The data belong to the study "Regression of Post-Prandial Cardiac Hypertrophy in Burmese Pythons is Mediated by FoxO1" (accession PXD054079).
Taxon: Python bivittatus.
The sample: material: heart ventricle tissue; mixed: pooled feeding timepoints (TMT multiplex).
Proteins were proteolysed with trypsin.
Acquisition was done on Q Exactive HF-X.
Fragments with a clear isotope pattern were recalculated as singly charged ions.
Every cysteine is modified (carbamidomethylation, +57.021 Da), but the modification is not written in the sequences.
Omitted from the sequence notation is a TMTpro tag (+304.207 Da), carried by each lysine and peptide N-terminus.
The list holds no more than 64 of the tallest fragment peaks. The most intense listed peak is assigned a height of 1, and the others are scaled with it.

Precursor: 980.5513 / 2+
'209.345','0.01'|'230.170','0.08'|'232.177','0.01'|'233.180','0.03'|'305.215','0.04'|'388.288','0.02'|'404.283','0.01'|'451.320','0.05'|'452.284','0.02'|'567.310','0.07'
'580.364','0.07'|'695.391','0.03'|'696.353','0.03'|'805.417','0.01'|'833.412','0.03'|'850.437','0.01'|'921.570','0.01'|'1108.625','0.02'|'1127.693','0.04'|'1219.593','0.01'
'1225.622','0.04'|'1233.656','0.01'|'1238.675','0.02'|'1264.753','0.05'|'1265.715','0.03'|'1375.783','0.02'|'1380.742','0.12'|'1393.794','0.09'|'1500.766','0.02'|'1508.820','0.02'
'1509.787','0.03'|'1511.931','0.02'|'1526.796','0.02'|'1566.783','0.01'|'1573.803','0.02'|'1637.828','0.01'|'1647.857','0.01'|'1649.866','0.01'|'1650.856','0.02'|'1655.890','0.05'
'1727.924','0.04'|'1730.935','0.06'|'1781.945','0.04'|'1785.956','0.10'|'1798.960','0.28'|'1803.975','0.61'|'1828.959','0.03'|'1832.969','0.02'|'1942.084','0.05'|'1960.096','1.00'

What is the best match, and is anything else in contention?
FDEHKDEK
Reliability: very high, 99%
Alternative assignments: -

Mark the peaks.
451.320	y1 +K
580.364	y2 +E
695.391	y3 +D
1127.693	y4 +K
1264.753	y5 +H
1393.794	y6 +E
1508.820	y7 +D
452.284	b1 +F
567.310	b2 +D
696.353	b3 +E
833.412	b4 +H
1265.715	b5 +K
1380.742	b6 +D
1509.787	b7 +E
1375.783	y6-H2O
805.417	a4
1960.096	parent
305.215	intact tag

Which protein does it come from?
NADH dehydrogenase [ubiquinone] 1 beta subcomplex subunit 9 (NDUFB9, A0A9F2W772), residues 100 to 107.